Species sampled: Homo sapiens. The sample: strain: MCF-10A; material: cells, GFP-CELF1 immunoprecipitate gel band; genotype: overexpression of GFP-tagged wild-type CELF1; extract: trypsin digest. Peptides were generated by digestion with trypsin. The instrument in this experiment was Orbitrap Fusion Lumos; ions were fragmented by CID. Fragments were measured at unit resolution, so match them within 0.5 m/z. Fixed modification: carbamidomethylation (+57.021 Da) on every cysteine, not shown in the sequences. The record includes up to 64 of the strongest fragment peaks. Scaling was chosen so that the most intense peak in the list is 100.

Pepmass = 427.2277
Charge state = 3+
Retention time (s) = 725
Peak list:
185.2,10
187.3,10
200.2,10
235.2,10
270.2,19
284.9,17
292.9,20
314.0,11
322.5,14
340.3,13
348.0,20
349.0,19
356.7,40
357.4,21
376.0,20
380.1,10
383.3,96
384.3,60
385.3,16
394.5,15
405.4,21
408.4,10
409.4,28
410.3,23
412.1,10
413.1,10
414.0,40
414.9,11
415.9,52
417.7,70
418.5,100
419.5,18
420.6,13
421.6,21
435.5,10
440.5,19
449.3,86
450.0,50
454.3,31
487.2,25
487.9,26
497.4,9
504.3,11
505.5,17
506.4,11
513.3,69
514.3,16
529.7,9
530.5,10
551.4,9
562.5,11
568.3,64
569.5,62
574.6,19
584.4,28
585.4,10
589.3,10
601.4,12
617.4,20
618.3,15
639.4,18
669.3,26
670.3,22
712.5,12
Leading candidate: KAALEAQNALHN
Reliability: 99%
Modified residues: none | Elemental formula: C54H90N18O18 | Intensity explained: 30% | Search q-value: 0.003 | Measured neutral mass: 1278.661 Da | Termini: one end was not made by the enzyme | Order taken from the database: K1-A2, L4-E5
Ions assigned:
- b2, 200.2
- y2, 270.2
- b6(2+), 292.9
- b7(2+), 356.7
- y3, 383.3
- b8(2+), 414.0
- y4, 454.3
- y9(2+), 505.5
- b5, 513.3
- b5 13C, 514.3
- y5, 568.3
- b11(2+), 574.6
- b6, 584.4
- b6 13C, 585.4
- b7, 712.5